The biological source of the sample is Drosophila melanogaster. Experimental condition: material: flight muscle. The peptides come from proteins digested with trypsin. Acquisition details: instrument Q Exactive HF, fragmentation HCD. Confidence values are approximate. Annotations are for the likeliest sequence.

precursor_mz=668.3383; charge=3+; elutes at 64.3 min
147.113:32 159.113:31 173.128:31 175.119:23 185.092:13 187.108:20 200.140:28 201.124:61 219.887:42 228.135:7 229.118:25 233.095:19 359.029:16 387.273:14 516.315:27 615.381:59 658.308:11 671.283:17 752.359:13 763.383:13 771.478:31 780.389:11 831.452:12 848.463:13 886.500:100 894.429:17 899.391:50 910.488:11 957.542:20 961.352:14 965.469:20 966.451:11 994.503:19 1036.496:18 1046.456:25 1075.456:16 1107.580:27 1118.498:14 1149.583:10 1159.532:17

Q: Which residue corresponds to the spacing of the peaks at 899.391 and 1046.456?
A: The spacing of 147.065 matches phenylalanine (F), whose residue mass is 147.068.

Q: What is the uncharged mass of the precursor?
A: By the relation M = (m/z − 1.00728) × 3, M is 2001.993 Da.

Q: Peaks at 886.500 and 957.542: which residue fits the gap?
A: A gap of 71.042 fits alanine (A), residue mass 71.037.

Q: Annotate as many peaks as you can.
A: 175.119 y1 | 387.273 y3 | 516.315 y4 | 615.381 y5 | 771.478 y7 | 886.500 y8 | 957.542 y9 | 229.118 b2 | 752.359 b7 | 899.391 b8 | 1046.456 b9 | 201.124 a2

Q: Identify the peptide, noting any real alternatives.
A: DLGIHSEM[+15.9949]FAN[+0.9840]GVVELVR (prob. 99%)

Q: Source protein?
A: GM14349p (anon-WO0153538.36, Q9VAC1), residues 272 to 289.

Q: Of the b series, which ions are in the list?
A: b2, b7, b8 and b9.